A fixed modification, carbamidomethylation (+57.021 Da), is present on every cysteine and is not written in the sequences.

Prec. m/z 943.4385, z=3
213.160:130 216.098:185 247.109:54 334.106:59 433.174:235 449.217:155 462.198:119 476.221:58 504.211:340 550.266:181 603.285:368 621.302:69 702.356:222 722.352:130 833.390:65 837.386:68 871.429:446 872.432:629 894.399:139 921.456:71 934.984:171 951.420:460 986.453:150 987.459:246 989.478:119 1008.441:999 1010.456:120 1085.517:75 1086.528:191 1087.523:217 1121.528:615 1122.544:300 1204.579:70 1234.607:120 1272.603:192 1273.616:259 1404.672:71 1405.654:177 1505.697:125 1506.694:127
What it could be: {"AVM(ox)DAVVMATENGSTTIIGGGDTATCAAK": 0.99}
PTMs: oxidation on M3; Chemical formula: C114H194N32O45S3; Monoisotopic mass: 2827.3038 Da; Precursor mass error: -3.6 ppm; Explained intensity: 55%; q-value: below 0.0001; Protein: Phosphoglycerate kinase (DPMN_103136, A0A9D4H9A4); Residues: 352-380; Observed mass: 2827.294 Da
Identified fragments: 247.109 [int VM(ox)]; 334.106 [int M(ox)DA]; 433.174 [b4]; 449.217 [y4]; 476.221 [a5]; 504.211 [b5]; 550.266 [y5]; 603.285 [b6]; 621.302 [y6]; 702.356 [b7]; 722.352 [y7]; 833.390 [b8]; 837.386 [y8]; 894.399 [y9]; 951.420 [y10]; 987.459 [b10-H2O]; 1008.441 [y11]; 1121.528 [y12]; 1234.607 [y13]; 1506.694 [y16-NH3]

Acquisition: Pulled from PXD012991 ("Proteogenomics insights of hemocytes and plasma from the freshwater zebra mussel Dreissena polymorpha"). Sampled organism(s): Dreissena polymorpha. Proteins were subjected to digestion with trypsin. The experiment used Q Exactive as its mass spectrometer.